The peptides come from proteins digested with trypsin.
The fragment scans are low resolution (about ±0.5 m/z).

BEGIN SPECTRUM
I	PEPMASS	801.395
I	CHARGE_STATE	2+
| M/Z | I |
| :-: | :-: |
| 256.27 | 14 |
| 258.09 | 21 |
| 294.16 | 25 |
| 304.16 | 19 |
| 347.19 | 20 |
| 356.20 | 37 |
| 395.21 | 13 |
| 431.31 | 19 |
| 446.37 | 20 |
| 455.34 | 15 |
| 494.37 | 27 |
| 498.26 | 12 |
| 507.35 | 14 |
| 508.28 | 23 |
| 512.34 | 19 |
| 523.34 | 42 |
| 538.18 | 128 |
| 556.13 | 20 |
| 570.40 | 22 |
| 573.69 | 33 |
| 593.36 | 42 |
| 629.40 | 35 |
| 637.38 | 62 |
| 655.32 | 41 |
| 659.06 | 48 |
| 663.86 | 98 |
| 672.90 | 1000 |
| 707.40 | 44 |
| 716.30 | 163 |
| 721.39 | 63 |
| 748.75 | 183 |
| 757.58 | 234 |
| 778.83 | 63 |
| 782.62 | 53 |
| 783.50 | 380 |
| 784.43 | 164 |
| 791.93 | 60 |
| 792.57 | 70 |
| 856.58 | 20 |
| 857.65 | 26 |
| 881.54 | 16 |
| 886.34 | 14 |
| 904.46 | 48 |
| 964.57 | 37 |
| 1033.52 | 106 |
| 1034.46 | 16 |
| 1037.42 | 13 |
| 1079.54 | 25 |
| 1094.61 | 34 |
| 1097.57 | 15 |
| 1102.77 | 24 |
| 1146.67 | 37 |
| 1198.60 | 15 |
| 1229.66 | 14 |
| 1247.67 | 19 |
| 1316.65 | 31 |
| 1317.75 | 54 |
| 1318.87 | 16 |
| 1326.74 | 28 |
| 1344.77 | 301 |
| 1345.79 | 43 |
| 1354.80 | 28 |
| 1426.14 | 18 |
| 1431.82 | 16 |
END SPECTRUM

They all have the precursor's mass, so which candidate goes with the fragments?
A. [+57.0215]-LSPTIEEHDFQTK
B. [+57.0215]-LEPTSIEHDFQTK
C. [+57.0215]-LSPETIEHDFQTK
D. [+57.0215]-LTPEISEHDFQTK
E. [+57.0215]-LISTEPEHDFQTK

It's A: [+57.0215]-LSPTIEEHDFQTK.

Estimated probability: 85%
Peak assignments:
m/z 258.09: b2
m/z 523.34: y4
m/z 663.86: y11-H2O^2+
m/z 672.90: y11^2+
m/z 716.30: y12^2+
m/z 757.58: y6-H2O
m/z 792.57: precursor-H2O^2+
m/z 904.46: y7
m/z 964.57: b8
m/z 1033.52: y8
m/z 1034.46: y8 13C
m/z 1079.54: b9
m/z 1146.67: y9
m/z 1344.77: y11
m/z 1345.79: y11 13C
m/z 1354.80: b11